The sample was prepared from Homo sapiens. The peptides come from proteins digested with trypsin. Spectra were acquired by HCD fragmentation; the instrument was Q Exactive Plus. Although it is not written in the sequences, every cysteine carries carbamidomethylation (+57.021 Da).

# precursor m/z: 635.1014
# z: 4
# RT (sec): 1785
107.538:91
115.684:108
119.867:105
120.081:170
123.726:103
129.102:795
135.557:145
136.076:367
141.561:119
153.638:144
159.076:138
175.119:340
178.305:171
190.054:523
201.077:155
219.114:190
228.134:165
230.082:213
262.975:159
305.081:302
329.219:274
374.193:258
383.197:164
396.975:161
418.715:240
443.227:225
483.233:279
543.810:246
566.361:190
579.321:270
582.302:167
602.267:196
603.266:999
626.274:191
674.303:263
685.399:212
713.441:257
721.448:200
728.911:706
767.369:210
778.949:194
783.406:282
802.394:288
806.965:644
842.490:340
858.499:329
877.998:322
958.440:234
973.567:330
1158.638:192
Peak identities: 175.119 (y1 +R) | 721.448 (y6) | 858.499 (y7 +H) | 543.810 (y9 2+ +LD) | 579.321 (y10 2+ +A) | 685.399 (y12 2+ +VI) | 728.911 (y13 2+ +S) | 806.965 (y15 2+ +GV) | 842.490 (y16 2+ +A) | 877.998 (y17 2+ +A) | 159.076 (b2 +TG) | 783.406 (b8) | 383.197 (b8-H2O 2+) | 418.715 (b9-H2O 2+) | 483.233 (b11-NH3 2+) | 228.134 (a3) | 120.081 (immonium F)
Best match: TGPKPNSTAAGVSVIALDHGFTIKR
Estimated confidence: very likely, 90%
Chemical formula: C112H185N33O34 | Calculated monoisotopic mass: 2536.3762 Da | Error: +0.1 ppm | Cleavages seen: 11 of 24 | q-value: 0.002 | Neutral mass: 2536.376 Da | Peptide ends: one end was not made by the enzyme